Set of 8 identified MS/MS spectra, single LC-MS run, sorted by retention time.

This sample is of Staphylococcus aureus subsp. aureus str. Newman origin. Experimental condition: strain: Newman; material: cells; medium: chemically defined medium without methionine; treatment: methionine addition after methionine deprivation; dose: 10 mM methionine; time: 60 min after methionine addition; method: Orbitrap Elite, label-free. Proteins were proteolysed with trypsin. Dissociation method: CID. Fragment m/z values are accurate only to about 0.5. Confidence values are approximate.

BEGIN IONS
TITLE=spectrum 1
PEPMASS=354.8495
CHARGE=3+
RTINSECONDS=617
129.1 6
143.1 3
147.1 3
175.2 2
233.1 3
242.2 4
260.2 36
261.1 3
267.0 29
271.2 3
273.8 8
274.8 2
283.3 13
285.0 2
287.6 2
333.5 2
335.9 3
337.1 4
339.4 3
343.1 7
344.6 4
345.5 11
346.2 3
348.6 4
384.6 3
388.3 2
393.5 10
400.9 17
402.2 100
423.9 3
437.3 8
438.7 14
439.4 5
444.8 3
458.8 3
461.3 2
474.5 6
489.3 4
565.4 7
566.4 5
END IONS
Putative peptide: GHHEINDIK (high)
Formula: C45H71N15O15 | Intensity explained: 44% | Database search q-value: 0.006 | From protein: Proline--tRNA ligase (proS, A6QGG3) | Location: 296-304
Fragment assignments: y1 (147.1), y2 (260.2), y4 (489.3), b4 (461.3), b7²⁺ (402.2), b7-H2O²⁺ or b7-NH3²⁺ (393.5)

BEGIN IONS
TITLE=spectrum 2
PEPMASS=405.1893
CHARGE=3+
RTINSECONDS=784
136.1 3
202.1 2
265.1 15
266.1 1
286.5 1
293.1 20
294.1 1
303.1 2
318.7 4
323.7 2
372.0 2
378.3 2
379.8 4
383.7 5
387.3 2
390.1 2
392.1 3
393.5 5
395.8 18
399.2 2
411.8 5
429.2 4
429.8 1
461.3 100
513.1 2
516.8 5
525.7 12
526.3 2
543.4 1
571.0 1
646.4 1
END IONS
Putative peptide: YEVGEGM(ox)EKR (very high)
Formula: C50H80N14O19S | Intensity explained: 70% | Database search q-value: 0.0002 | From protein: Elongation factor Ts (tsf, A6QGF7) | Location: 271-280
Fragment assignments: y2 (303.1), y7²⁺ (411.8), y8²⁺ (461.3), y9²⁺ (525.7), b2 (293.1), b3 (392.1), y9-H2O²⁺ (516.8), a2 (265.1)

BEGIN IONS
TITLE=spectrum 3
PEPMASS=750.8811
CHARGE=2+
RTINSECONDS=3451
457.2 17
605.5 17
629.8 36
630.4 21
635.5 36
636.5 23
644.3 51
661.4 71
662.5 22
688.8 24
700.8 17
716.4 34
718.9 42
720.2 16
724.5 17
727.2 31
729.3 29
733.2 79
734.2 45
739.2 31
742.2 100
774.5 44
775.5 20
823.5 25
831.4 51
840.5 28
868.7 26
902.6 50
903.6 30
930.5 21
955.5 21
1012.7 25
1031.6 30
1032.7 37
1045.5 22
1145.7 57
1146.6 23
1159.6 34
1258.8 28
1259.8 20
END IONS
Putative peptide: IELNEQIDAQEAK (very high)
Formula: C63H105N17O25 | Intensity explained: 45% | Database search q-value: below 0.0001 | From protein: Chromosome partition protein Smc (smc, A0A0H3K892) | Location: 897-909
Fragment assignments: y6 (661.4), y7 (774.5), y8 (902.6), y9 (1031.6), y10 (1145.7), y11 (1258.8), y11²⁺ (629.8), b7 (840.5), b8 (955.5), b7-NH3 (823.5), prec-H2O²⁺ (742.2), y6 13C (662.5), y7 13C (775.5), y8 13C (903.6), y10 13C (1146.6), y11 13C (1259.8)

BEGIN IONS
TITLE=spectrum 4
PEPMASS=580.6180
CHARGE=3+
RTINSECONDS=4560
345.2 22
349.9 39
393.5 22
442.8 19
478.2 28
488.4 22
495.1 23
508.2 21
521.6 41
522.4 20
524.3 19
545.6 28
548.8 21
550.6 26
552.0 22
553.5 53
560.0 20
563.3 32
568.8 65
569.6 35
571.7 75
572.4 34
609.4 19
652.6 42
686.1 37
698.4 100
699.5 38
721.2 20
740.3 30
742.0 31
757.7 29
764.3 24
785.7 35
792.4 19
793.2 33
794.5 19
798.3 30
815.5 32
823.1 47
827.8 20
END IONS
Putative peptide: M(ox)FGFQAEGASPIVQNK (high)
Formula: C77H118N20O24S | Intensity explained: 24% | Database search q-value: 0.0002 | From protein: Threonine synthase (thrC, A0A0H3KG89) | Location: 214-229
Fragment assignments: y4 (488.4), y7 (785.7), y7²⁺ (393.5), b8²⁺ (442.8), b9²⁺ (478.2), b14²⁺ (740.3), b5-H2O (609.4), b10²⁺ or y10²⁺ (521.6), b6 or y6 (698.4)

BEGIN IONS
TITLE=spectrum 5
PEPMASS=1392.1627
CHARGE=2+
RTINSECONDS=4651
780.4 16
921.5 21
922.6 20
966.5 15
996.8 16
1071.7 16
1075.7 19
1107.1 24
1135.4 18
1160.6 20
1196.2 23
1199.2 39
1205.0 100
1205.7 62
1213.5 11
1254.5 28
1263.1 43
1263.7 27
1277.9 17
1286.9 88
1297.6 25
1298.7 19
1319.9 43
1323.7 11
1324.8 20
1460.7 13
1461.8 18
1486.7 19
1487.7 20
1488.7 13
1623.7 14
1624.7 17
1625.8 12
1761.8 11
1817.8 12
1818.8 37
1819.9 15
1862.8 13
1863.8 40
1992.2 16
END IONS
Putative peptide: VIYPVAHGEGHYYC(cam)TDEIYQQLK (high)
Formula: C127H183N31O38S | Intensity explained: 37% | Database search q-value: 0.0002 | From protein: Phosphoribosylformylglycinamidine synthase subunit PurQ (purQ, P65904) | Location: 135-157
Fragment assignments: y7 (921.5), y10 (1297.6), y11 (1460.7), y12 (1623.7), y14 (1817.8), y20²⁺ (1205.0), b7 (780.4), b9 (966.5), b11 (1160.6), b12 (1323.7), b13 (1486.7), b16 (1862.8), b21²⁺ (1263.1), y10 13C (1298.7), b13 13C (1487.7), y12 13C (1624.7)

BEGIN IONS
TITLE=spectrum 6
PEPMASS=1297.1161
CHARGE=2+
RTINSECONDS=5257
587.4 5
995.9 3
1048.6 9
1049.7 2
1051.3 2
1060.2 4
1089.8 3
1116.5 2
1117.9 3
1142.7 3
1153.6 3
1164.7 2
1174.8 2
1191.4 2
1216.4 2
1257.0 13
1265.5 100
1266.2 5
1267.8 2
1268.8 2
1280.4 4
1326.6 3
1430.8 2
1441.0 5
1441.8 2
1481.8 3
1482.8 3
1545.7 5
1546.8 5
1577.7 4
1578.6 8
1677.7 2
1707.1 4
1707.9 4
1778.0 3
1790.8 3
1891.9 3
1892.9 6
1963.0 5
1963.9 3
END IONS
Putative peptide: VLM(ox)SALANAEHNYDMNTDELVVK (very high)
Formula: C110H177N29O39S2 | Intensity explained: 23% | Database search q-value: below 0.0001 | From protein: Large ribosomal subunit protein uL22 (rplV, A6QJ87) | Location: 50-72
Fragment assignments: y5 (587.4), y9 (1048.6), y11 (1326.6), y13 (1577.7), y15 (1778.0), y17 (1963.0), b11 (1153.6), b12 (1267.8), b13 (1430.8), b14 (1545.7), b16 (1790.8), y9 13C (1049.7), b12 13C (1268.8), b14 13C (1546.8), y17 13C (1963.9)

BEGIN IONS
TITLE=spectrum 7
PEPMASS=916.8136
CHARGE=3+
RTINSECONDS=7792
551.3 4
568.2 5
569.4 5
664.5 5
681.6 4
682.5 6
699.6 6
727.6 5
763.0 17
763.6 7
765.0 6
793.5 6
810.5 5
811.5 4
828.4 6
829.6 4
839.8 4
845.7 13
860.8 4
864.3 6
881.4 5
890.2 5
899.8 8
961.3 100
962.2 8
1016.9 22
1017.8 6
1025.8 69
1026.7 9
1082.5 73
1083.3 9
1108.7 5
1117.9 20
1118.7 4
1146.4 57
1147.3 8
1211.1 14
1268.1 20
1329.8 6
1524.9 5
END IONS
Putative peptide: TLNEGAIEPWIPTSSDFYPTLLKR (high)
Formula: C127H194N30O38 | Intensity explained: 77% | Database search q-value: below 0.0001 | From protein: UvrABC system protein A (uvrA, P63382) | Location: 300-323
Fragment assignments: y6 (727.6), y13 (1524.9), y13²⁺ (763.0), y16²⁺ (961.3), y17²⁺ (1025.8), y18²⁺ (1082.5), y19²⁺ (1117.9), y20²⁺ (1146.4), y21²⁺ (1211.1), y22²⁺ (1268.1), y22³⁺ (845.7), b7 (699.6), b8 (828.4), y19-H2O²⁺ (1108.7), b7-H2O (681.6), b7-NH3 (682.5), y17-H2O²⁺ or y17-NH3²⁺ (1016.9), b8 13C (829.6)

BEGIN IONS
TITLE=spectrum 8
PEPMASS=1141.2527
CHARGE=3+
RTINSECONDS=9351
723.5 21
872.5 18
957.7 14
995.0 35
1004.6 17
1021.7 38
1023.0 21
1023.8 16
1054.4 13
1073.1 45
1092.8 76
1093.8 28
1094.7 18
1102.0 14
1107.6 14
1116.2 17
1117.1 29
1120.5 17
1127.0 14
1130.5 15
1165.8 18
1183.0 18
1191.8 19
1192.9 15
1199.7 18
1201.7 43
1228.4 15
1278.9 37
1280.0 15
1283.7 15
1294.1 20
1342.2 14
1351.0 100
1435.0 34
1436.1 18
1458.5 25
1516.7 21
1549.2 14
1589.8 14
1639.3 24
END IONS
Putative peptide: DKIEGSLEEVVKDADVFIGVSVANALSQDM(ox)VK (high)
Formula: C148H245N37O53S | Intensity explained: 49% | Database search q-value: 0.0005 | From protein: NADP-dependent malic enzyme, malate dehydrogenase (maeB, A0A0H3K8Z1) | Location: 242-273
Fragment assignments: y6 (723.5), y9 (1021.7), y10 (1092.8), y11 (1191.8), y12 (1278.9), y14 (1435.0), b8 (872.5), b11 (1199.7), b18²⁺ (995.0), b21²⁺ (1116.2), b22²⁺ (1165.8), b25²⁺ (1294.1), y9-NH3 (1004.6), b21-H2O²⁺ (1107.6), y29³⁺ or b19²⁺ (1023.0), y10 13C (1093.8), y11 13C (1192.9), y12 13C (1280.0), y14 13C (1436.1)